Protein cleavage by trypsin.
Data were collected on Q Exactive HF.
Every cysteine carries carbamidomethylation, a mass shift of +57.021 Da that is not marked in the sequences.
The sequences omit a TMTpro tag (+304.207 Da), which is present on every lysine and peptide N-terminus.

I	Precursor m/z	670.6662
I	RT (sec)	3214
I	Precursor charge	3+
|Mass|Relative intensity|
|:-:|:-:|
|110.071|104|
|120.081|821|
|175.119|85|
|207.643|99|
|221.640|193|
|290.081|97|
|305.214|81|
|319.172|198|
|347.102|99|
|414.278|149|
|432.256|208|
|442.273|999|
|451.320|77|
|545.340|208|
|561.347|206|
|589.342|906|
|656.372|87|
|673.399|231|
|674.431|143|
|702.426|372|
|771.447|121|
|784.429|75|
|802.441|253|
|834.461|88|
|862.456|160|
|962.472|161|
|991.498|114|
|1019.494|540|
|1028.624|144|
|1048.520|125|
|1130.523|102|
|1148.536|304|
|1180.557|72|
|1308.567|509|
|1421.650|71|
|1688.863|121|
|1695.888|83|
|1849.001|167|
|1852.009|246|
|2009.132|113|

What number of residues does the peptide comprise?
14 amino acid residues.

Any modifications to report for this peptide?
No reportable modification.

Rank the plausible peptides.
* HFICEGCEQLLSGR [0.99]

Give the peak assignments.
y1 175.12
y3 319.17
y4 432.26
y5 545.34
y6 673.40
y7 802.44
y8 962.47
y9 1019.49
y10 1148.54
y11 1308.57
y12 1421.65
b1 442.27
b1^2 221.64
b2 589.34
b3 702.43
b4 862.46
b5 991.50
b6 1048.52
y6-NH3 656.37
y7-H2O 784.43
y10-H2O 1130.52
a1 414.28
a2 561.35
a3 674.43
a4 834.46
CE internal 290.08
CEG internal 347.10
imm. H 110.07
imm. F 120.08
whole tag 305.21

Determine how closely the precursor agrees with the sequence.
The error is -0.8 ppm, given a calculated m/z of 670.6667.

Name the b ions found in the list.
b1, b2, b3, b4, b5 and b6.

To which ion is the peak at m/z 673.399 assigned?
It is y6 at m/z 673.399: the last 6 residues (QLLSGR), charge 1+.